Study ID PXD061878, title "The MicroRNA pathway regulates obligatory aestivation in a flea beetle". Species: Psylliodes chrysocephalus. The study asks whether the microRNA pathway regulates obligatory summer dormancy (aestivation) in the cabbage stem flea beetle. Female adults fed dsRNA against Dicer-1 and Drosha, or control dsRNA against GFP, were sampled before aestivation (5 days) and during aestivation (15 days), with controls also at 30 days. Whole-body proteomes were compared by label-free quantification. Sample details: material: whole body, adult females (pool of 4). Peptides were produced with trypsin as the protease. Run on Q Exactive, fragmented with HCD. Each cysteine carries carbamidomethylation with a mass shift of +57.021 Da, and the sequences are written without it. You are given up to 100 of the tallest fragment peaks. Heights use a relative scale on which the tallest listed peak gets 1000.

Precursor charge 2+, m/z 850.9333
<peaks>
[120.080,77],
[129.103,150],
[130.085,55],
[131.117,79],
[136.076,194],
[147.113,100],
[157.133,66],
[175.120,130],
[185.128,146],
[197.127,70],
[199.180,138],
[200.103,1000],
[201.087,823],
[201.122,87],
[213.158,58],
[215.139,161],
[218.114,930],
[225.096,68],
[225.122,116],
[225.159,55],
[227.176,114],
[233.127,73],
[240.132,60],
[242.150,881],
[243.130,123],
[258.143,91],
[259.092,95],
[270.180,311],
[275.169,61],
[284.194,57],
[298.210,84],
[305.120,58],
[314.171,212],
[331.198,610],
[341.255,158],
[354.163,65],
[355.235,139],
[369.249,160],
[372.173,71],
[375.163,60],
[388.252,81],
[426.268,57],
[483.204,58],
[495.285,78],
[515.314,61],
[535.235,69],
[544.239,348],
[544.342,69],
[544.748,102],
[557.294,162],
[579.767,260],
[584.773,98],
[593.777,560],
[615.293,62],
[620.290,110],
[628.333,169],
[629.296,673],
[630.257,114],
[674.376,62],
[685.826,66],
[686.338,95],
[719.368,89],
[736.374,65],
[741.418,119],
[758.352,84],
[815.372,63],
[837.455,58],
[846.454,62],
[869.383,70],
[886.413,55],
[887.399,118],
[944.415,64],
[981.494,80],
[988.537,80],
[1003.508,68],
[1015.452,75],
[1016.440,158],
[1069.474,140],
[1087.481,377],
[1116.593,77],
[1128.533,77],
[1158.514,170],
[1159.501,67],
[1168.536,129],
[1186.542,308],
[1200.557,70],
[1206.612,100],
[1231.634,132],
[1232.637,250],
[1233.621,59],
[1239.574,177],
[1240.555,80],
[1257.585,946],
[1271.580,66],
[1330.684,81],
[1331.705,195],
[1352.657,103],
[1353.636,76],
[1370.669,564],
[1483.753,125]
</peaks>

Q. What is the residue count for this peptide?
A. It contains 15 residues.

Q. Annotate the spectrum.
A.
* 218.114 = y(2) +QA
* 331.198 = y(3) +I
* 515.314 = y(5) +AI
* 243.130 = b(2) +EL
* 372.173 = b(3) +E
* 630.257 = b(5) +EE
* 758.352 = b(6) +K
* 887.399 = b(7) +E
* 1016.440 = b(8) +E
* 1087.481 = b(9) +A
* 544.239 = b(9)^2
* 1186.542 = b(10) +V
* 593.777 = b(10)^2
* 1257.585 = b(11) +A
* 629.296 = b(11)^2
* 1370.669 = b(12) +I
* 1483.753 = b(13) +I
* 200.103 = y(2)-H2O
* 201.087 = y(2)-NH3
* 314.171 = y(3)-NH3
* 426.268 = y(4)-H2O
* 225.122 = b(2)-H2O
* 354.163 = b(3)-H2O
* 483.204 = b(4)-H2O
* 869.383 = b(7)-H2O
* 1069.474 = b(9)-H2O
* 535.235 = b(9)-H2O^2
* 1168.536 = b(10)-H2O
* 584.773 = b(10)-H2O^2
* 1239.574 = b(11)-H2O
* 1240.555 = b(11)-NH3
* 620.290 = b(11)-H2O^2
* 1352.657 = b(12)-H2O
* 1353.636 = b(12)-NH3
* 215.139 = a(2)
* 157.133 = internal AI-CO
* 185.128 = internal AI
* 199.180 = internal II-CO
* 227.176 = internal II
* 240.132 = internal EK-H2O
* 242.150 = internal IQ
* 258.143 = internal EK
* 259.092 = internal EE
* 284.194 = internal VAI
* 298.210 = internal AII
* 355.235 = internal IIQ

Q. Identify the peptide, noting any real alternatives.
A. {"ELEEEKEEAVAIIQA": "99%"}

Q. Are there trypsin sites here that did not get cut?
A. 1 left uncut: after K6.

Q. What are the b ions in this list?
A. b2, b3, b5, b6, b7, b8, b9, b10, b11, b12 and b13.

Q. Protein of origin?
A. Malate dehydrogenase (PSYICH_LOCUS7078, A0A9P0GDA6), residues 318 to 332.